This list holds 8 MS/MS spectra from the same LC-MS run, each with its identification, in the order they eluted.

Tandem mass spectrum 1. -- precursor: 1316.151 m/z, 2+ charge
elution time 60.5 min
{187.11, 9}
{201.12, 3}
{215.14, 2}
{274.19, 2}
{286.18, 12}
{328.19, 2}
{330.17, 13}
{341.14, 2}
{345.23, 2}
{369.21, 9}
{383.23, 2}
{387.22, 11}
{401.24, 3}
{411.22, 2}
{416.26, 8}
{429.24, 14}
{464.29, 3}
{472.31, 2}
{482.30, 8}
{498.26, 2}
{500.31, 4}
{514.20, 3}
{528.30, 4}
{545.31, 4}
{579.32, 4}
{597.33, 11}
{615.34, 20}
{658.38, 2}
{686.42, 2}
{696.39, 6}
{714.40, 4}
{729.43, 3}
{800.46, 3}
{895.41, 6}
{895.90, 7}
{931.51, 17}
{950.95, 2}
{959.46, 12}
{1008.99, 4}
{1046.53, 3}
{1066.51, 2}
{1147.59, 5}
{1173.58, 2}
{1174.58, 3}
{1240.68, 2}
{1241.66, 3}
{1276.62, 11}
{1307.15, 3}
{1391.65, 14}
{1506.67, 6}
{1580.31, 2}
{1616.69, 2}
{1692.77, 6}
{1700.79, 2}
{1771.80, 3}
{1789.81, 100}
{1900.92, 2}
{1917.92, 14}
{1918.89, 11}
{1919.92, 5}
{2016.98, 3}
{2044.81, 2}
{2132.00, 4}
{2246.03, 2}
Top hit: SVVTLDVKPWDDETDMAALEAAVR
Reliability: 99%
Competing matches: none
Assigned peaks: 1789.81 [y16], 615.34 [b6], 931.51 [y9], 429.24 [int(VTLD)], 1391.65 [y13], 1917.92 [y17], 330.17 [int(TLD)], 286.18 [b3], 959.46 [y17++], 597.33 [b6-H2O], 1276.62 [y12], 387.22 [b4], 187.11 [b2], 369.21 [b4-H2O], 482.30 [b5-H2O], 416.26 [y4], 696.39 [b7-H2O], 1506.67 [y14], 895.41 [y16++], 1692.77 [y15], 1147.59 [y11], 2132.00 [y19], 714.40 [b7], 500.31 [b5], 1008.99 [y18++], 545.31 [y5], 2016.98 [y18], 201.12 [int(VT)], 1771.80 [y16-H2O], 729.43 [y7], 800.46 [y8], 514.20 [int(PWDD)], 1046.53 [y10], 1307.15 [prec-H2O++], 1700.79 [b15], 1240.68 [b11], 472.31 [a5], 1066.51 [y19++], 950.95 [y17-NH3++], 345.23 [y3], 1173.58 [y21++], 658.38 [y6], 328.19 [int(LDV)], 215.14 [int(TL)], 274.19 [y2], 686.42 [a7]

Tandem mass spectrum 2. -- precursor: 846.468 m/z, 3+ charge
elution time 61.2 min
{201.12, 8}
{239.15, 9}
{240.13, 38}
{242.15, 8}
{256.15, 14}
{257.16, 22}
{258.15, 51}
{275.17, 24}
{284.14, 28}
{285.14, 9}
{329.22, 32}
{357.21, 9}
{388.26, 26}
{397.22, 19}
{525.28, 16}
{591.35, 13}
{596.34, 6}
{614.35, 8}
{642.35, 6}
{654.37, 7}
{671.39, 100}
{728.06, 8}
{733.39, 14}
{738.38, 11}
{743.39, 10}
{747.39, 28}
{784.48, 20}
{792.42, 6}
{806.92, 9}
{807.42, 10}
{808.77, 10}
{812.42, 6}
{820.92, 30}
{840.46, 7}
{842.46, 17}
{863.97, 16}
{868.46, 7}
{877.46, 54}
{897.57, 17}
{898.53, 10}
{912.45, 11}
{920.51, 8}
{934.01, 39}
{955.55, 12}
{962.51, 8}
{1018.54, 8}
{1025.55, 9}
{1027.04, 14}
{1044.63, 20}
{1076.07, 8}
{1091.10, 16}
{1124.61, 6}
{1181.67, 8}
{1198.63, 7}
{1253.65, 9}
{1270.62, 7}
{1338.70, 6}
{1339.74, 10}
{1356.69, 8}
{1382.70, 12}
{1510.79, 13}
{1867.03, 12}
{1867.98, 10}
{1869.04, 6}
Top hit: LSGVKEEVINEGTHFLIPWLQK
Reliability: 90%
Competing matches: none
Assigned peaks: 671.39 [y5], 877.46 [b16++], 258.15 [b3], 934.01 [b17++], 240.13 [b3-H2O], 329.22 [a4], 820.92 [b15++], 284.14 [int(PW)], 747.39 [b14++], 388.26 [y3], 275.17 [y2], 257.16 [y2-H2O], 1044.63 [y8], 784.48 [y6], 397.22 [int(IPW)], 897.57 [y7], 842.46 [b8], 525.28 [int(PWLQ)], 1091.10 [y18++], 1027.04 [y17++], 256.15 [int(PW-CO)], 591.35 [y9++], 955.55 [b9], 1867.03 [b17], 738.38 [b14-H2O++], 1339.74 [y11], 808.77 [y21+++], 743.39 [b7], 357.21 [b4], 614.35 [b6], 962.51 [y16++], 1356.69 [b13], 1181.67 [y9], 242.15 [int(LQ)], 1018.54 [y17-NH3++], 201.12 [b2], 868.46 [b16-H2O++], 1198.63 [b11], 654.37 [y5-NH3], 840.46 [prec-H2O+++], 596.34 [b6-H2O], 1338.70 [b13-H2O]

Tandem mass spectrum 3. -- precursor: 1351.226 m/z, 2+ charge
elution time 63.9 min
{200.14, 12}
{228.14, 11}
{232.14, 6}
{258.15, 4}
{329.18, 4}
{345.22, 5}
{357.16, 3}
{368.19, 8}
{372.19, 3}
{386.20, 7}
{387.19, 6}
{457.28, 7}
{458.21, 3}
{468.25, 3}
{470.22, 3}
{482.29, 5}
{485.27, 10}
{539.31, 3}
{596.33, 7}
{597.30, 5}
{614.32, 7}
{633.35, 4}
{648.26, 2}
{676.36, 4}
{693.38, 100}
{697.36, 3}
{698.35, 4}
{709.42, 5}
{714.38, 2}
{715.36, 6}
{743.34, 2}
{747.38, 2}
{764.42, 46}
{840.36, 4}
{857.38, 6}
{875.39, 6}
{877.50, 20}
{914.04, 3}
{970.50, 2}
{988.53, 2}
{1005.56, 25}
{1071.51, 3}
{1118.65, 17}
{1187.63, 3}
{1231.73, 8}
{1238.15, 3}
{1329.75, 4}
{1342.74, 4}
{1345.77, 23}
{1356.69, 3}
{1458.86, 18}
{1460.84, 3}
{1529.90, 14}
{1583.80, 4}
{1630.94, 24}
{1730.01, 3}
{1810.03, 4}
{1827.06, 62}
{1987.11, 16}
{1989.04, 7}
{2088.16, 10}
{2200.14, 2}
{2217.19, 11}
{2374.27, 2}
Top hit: NITGVETC[Carbamidomethyl]PVTALNLLQLAPGGHLGR
Reliability: 99%
Competing matches: none
Assigned peaks: 693.38 [y7], 1827.06 [y18], 764.42 [y8], 1005.56 [y10], 1630.94 [y16], 1345.77 [y13], 877.50 [y9], 1458.86 [y14], 1118.65 [y11], 1987.11 [y19], 1529.90 [y15], 200.14 [a2], 2217.19 [y21], 228.14 [b2], 2088.16 [y20], 485.27 [b5], 368.19 [b4-H2O], 1231.73 [y12], 457.28 [a5], 596.33 [y6], 614.32 [b6], 386.20 [b4], 715.36 [b7], 857.38 [b8-H2O], 387.19 [int(TGVE)], 232.14 [y2], 875.39 [b8], 345.22 [y3], 482.29 [y4], 597.30 [b6-NH3], 698.35 [b7-NH3], 676.36 [y7-NH3], 329.18 [b3], 258.15 [int(TGV)], 1810.03 [y18-NH3], 1583.80 [b15], 468.25 [b5-NH3], 1730.01 [y17], 1356.69 [b13], 357.16 [int(C[Carbamidomethyl]PV)], 1071.51 [b10], 697.36 [b7-H2O], 914.04 [y18++], 539.31 [y5], 988.53 [y10-NH3], 747.38 [y8-NH3], 2200.14 [y21-NH3]

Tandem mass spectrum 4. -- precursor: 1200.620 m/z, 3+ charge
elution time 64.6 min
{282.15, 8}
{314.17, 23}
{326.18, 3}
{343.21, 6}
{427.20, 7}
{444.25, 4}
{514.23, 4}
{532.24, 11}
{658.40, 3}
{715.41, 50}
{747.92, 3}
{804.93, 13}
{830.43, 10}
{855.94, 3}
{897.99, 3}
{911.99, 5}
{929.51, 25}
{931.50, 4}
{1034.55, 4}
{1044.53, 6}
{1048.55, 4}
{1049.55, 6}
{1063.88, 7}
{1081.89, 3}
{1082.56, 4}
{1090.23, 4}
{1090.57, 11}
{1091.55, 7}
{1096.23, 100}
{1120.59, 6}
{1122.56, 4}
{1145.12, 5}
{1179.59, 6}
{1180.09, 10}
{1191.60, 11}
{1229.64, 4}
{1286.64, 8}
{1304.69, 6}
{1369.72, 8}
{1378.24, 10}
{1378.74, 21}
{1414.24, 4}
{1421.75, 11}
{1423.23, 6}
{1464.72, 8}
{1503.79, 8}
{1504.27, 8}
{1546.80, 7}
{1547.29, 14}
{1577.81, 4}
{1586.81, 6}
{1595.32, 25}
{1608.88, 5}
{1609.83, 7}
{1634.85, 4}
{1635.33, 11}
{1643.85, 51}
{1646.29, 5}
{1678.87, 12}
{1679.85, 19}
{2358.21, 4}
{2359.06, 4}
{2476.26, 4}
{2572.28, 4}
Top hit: [Acetyl]-SLAPPSYSPLQERPLKDTIC[Carbamidomethyl]LFDVDGTLTPAR
Reliability: 99%
Competing matches: none
Assigned peaks: 1096.23 [y29+++], 1643.85 [y29++], 715.41 [y7], 929.51 [y9], 1595.32 [y28++], 314.17 [b3], 1378.74 [y24++ iso1], 1678.87 [b15], 1191.60 [y11], 1421.75 [y25++], 1635.33 [y29-NH3++], 532.24 [int(PPSYS)], 830.43 [y8], 1378.24 [y24++], 1369.72 [y24-NH3++], 1464.72 [y13], 282.15 [int(PPS)], 1546.80 [y27++], 343.21 [y3], 1044.53 [y10], 1304.69 [y12], 1586.81 [y28-NH3++], 1634.85 [y29-H2O++], 1577.81 [y14], 444.25 [y4], 658.40 [y6], 326.18 [y3-NH3]

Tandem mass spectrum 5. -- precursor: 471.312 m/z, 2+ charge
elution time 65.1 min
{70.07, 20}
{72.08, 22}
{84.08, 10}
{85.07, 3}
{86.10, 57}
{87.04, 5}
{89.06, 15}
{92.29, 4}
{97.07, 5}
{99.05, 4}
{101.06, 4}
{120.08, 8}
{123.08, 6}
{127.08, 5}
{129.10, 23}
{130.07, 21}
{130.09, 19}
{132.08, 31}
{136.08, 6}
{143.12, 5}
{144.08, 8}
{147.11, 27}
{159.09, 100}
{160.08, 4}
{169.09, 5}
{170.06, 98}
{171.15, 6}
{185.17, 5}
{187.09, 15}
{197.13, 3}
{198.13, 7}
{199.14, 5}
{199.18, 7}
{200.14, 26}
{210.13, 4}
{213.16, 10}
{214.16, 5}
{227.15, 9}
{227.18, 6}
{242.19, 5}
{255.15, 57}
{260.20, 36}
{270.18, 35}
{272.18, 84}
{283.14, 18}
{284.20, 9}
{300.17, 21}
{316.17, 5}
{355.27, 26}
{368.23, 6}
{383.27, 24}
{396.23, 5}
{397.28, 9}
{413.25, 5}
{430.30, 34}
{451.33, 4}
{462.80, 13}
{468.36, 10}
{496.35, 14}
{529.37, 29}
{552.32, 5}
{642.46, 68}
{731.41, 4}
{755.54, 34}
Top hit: WLLVGLLK
Reliability: 99%
Competing matches: none
Assigned peaks: 159.09 [imm W], 272.18 [a2], 642.46 [y6], 86.10 [imm L/I], 260.20 [y2], 270.18 [int(LVG)], 430.30 [y4], 755.54 [y7], 529.37 [y5], 147.11 [y1], 355.27 [y3-H2O], 383.27 [int(LLVG)], 129.10 [y1-H2O], 72.08 [imm V], 300.17 [b2], 130.09 [y1-NH3], 462.80 [prec-NH3++], 84.08 [imm K-NH3], 213.16 [int(LV)], 284.20 [int(GLL)], 199.18 [int(LL-CO)], 227.18 [int(LL)], 185.17 [int(LV-CO)], 242.19 [y2-H2O], 413.25 [b3]

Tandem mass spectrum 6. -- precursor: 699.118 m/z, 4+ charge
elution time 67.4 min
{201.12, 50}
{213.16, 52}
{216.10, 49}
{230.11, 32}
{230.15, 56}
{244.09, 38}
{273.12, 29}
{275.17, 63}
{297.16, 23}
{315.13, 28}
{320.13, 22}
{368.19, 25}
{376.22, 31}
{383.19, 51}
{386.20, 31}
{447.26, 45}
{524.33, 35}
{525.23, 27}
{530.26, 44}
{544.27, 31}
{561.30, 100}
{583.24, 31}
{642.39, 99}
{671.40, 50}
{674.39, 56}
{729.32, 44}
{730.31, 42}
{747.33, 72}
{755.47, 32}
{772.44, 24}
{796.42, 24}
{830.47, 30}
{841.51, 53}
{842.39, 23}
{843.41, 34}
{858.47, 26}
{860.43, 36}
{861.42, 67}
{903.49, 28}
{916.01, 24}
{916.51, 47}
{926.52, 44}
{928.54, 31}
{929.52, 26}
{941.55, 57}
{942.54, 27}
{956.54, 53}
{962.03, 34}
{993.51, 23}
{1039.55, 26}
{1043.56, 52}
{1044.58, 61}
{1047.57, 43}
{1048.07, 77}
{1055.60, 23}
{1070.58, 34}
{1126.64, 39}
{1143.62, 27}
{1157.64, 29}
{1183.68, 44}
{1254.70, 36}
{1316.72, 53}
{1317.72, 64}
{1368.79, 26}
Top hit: GASQGEGLGNAFLSHIQAVDGIFHIVR
Reliability: 90%
Competing matches: none
Assigned peaks: 1048.07 [y19++ iso1], 861.42 [b18-NH3++], 841.51 [y7], 956.54 [y8], 671.40 [y5], 216.10 [b3], 926.52 [y16++], 1047.57 [y19++], 1126.64 [y10], 244.09 [int(GEG)], 1254.70 [y11], 524.33 [y4], 962.03 [y17++], 376.22 [y10+++], 273.12 [int(SQG)], 315.13 [int(QGE)], 1055.60 [y9]

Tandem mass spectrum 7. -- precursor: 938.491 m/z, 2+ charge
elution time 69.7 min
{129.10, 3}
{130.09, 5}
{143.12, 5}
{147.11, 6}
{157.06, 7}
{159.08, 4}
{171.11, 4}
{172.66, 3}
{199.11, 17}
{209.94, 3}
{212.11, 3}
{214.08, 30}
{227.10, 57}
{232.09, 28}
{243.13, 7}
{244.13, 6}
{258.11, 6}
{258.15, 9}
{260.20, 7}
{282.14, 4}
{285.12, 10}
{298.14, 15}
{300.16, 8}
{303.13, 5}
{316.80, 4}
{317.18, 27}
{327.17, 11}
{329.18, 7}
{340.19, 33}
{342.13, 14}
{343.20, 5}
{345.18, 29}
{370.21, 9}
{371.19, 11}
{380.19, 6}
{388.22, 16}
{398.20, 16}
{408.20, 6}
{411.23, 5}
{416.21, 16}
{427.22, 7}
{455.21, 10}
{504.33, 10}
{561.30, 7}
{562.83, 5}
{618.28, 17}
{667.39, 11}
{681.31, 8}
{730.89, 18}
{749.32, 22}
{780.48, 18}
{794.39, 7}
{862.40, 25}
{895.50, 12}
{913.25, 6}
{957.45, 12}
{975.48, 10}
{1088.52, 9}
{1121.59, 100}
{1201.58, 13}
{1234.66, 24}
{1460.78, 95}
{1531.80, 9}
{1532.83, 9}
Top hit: SSGLAPELPEDLYMLIK
Reliability: 99%
Competing matches: none
Assigned peaks: 1121.59 [y9], 1460.78 [y12], 227.10 [int(PE)], 340.19 [int(PEL)], 214.08 [b3-H2O], 345.18 [b4], 232.09 [b3], 317.18 [a4], 749.32 [int(PEDLYM)], 730.89 [y12++], 780.48 [y6], 618.28 [int(PEDLY)], 199.11 [int(PE-CO)], 388.22 [a5], 398.20 [b5-H2O], 416.21 [b5], 298.14 [int(APE)], 342.13 [int(PED)], 895.50 [y7], 327.17 [b4-H2O], 667.39 [y5], 455.21 [int(LPED)], 258.15 [int(SGL)], 681.31 [int(PELPED)], 561.30 [y9++], 157.06 [b2-H2O], 329.18 [int(SGLA)], 260.20 [y2], 243.13 [int(EL)], 147.11 [y1], 408.20 [int(LYM)], 130.09 [y1-NH3], 143.12 [int(GL-CO)], 171.11 [int(GL)], 129.10 [y1-H2O]

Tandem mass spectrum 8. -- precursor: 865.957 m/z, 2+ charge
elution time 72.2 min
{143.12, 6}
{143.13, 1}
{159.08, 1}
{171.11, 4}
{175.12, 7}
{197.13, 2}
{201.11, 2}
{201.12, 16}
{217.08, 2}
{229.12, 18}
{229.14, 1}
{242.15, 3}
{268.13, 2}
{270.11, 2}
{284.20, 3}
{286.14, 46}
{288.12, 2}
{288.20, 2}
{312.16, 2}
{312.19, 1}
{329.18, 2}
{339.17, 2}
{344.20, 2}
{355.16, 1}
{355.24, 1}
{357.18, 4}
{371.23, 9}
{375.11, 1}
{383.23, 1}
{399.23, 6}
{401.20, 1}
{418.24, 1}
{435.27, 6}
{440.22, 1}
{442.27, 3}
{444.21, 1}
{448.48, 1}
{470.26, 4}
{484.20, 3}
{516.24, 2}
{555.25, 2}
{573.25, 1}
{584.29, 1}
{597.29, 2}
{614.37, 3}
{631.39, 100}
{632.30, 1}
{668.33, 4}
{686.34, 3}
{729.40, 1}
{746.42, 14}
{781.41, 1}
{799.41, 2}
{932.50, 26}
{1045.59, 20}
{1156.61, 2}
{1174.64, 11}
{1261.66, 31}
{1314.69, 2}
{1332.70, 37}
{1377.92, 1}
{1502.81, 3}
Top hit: DLGIASELWDPVFIR
Reliability: 99%
Competing matches: none
Assigned peaks: 631.39 [y5], 286.14 [b3], 1332.70 [y11], 1261.66 [y10], 932.50 [y7], 1045.59 [y8], 229.12 [b2], 201.12 [a2], 746.42 [y6], 1174.64 [y9], 371.23 [a4], 175.12 [y1], 399.23 [b4], 143.12 [int(LG-CO)], 435.27 [y3], 470.26 [b5], 171.11 [int(LG)], 668.33 [b7-H2O], 1502.81 [y13], 686.34 [b7], 442.27 [a5], 614.37 [y5-NH3], 242.15 [int(GIA)], 284.20 [int(LGI)], 312.16 [int(DPV)], 288.20 [y2], 344.20 [int(PVF)], 197.13 [int(PV)], 1156.61 [y9-H2O], 329.18 [int(GIAS)], 270.11 [int(ASE-H2O)], 217.08 [int(SE)], 1314.69 [y11-H2O], 268.13 [b3-H2O], 288.12 [int(ASE)], 418.24 [y3-NH3], 781.41 [b8-H2O], 355.24 [int(LGIA)], 401.20 [int(IASE)], 159.08 [int(AS)]

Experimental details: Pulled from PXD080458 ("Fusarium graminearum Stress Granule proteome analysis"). The sample material stems from Fusarium graminearum. The sample: extract: stress granule-enriched fraction. Digest: trypsin. Acquisition was done on Q Exactive.